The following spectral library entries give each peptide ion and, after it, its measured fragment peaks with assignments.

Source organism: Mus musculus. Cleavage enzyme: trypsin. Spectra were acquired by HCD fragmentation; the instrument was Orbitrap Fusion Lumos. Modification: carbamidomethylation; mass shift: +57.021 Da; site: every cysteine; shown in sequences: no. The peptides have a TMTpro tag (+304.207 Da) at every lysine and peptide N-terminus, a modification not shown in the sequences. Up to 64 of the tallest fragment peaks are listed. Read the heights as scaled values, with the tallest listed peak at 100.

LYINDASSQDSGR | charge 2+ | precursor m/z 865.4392
807.359, 100 y8
319.172, 80 y3
149.153, 49
178.261, 48
418.299, 40 b1
1570.730, 39
149.143, 37
581.363, 35 b2
1575.747, 35
1569.731, 35
1312.579, 27 y12
149.162, 24
390.304, 22 a1
149.133, 21
923.514, 18 b5
1036.432, 16 y10
1149.513, 15 y11
305.214, 15 whole tag
175.119, 15 y1
694.446, 13 b3
149.172, 13
230.170, 12
149.125, 11
210.025, 10
1225.708, 10
149.115, 9
323.225, 9
994.546, 9 b6
807.279, 9
1500.692, 9
1554.735, 8
149.180, 8
451.319, 7
149.198, 7
1553.730, 7
856.928, 7 prec-17^2
922.387, 7 y9
149.107, 7
232.177, 7
1019.421, 7
1552.708, 6
1685.578, 6
872.134, 6
562.258, 6 y5
309.567, 6
1028.227, 6
149.189, 6
882.278, 5
158.092, 5 y1-17
413.579, 5
112.087, 5 imm(R-17)
201.386, 5
184.944, 5
336.266, 5
182.206, 5
149.098, 5
149.207, 4
167.009, 4
148.976, 4
161.728, 4
155.130, 4
114.805, 3
110.361, 3
Estimated confidence: confident, 99%

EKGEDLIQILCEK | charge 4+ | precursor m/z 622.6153
897.414, 100
262.151, 92
768.371, 72
853.476, 63 y4
453.773, 57
835.465, 55 y4-18
761.443, 55 b8^2
640.871, 52 b6^2
624.368, 52
584.329, 49 b5^2
697.413, 45 b7^2
508.218, 44
695.405, 40
752.427, 39
418.236, 34 y4-18^2
740.394, 32 y3
468.276, 31
567.346, 27
451.320, 25 y1
996.481, 22
178.263, 20
120.081, 19
580.364, 18 y2
467.770, 17
348.206, 16
427.240, 16 y4^2
1081.585, 15
404.239, 14
377.178, 14
229.118, 13
532.292, 12
879.401, 12
376.716, 11
201.124, 11
809.442, 9
173.129, 8
312.688, 8
767.431, 8
952.544, 7
667.408, 7
668.358, 6
409.230, 6
269.125, 6
175.119, 6
760.944, 6
292.151, 6
212.103, 6
277.118, 6
212.139, 5
305.215, 5 whole tag
541.297, 5
230.170, 5
141.066, 5
747.442, 5
825.477, 5
101.071, 5 imm(Q)
817.981, 5 b9^2
440.282, 4
158.964, 4
249.124, 4
260.124, 4
640.367, 4
159.091, 4
694.411, 4
Estimated confidence: confident, 99%